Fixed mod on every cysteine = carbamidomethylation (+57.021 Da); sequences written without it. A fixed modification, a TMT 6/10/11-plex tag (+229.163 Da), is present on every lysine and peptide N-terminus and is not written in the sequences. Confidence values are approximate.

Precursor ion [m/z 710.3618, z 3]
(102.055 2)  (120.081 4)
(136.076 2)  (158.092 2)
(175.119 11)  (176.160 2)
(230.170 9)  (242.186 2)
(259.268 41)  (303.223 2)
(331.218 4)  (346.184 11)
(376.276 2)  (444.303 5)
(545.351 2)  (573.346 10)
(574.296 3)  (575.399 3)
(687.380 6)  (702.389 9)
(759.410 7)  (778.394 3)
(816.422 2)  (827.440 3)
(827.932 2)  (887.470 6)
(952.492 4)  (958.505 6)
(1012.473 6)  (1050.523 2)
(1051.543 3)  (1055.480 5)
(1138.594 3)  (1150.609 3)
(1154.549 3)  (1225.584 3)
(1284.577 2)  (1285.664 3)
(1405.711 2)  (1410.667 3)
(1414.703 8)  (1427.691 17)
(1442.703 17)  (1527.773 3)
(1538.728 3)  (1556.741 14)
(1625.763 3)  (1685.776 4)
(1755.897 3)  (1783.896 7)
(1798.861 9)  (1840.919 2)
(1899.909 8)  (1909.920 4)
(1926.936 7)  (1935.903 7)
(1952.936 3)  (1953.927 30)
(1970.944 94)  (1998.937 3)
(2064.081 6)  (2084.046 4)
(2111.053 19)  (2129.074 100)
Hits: unassigned
Precursor neutral mass: 2128.064 Da

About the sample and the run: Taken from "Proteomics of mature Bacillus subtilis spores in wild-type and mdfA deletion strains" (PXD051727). Derived from Bacillus subtilis PY79. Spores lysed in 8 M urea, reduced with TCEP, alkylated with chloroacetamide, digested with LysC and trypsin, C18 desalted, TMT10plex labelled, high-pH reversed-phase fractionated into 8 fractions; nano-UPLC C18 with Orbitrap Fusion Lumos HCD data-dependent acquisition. Recorded for this sample: strain: PY79; material: mature spores; extract: high pH reversed-phase peptide fraction; fraction: 2. enzyme=trypsin.